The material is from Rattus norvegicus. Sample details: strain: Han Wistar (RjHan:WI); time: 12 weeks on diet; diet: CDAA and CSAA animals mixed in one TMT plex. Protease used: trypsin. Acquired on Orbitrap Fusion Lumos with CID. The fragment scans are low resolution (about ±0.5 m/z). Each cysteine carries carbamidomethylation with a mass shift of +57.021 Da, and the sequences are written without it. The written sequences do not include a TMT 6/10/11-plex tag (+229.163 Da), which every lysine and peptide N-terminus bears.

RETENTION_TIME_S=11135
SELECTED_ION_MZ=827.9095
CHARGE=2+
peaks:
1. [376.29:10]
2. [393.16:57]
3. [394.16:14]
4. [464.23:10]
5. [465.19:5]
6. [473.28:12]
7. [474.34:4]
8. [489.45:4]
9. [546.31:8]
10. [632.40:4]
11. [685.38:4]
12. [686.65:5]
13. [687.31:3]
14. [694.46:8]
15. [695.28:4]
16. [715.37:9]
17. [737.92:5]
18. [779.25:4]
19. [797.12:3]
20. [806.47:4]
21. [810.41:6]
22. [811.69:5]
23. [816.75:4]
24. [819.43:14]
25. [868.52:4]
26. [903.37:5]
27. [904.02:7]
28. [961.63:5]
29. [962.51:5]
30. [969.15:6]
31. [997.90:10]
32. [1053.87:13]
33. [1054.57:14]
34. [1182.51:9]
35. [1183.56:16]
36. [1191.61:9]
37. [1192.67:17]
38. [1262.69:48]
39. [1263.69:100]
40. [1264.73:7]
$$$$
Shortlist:
1. VAEGVFETEAPGGY, 0.75
Labelled peaks:
393.16  y4
394.16  y4 13C
464.23  y5
685.38  b5
694.46  y7
695.28  y7 13C
961.63  b7
1191.61  b9
1262.69  b10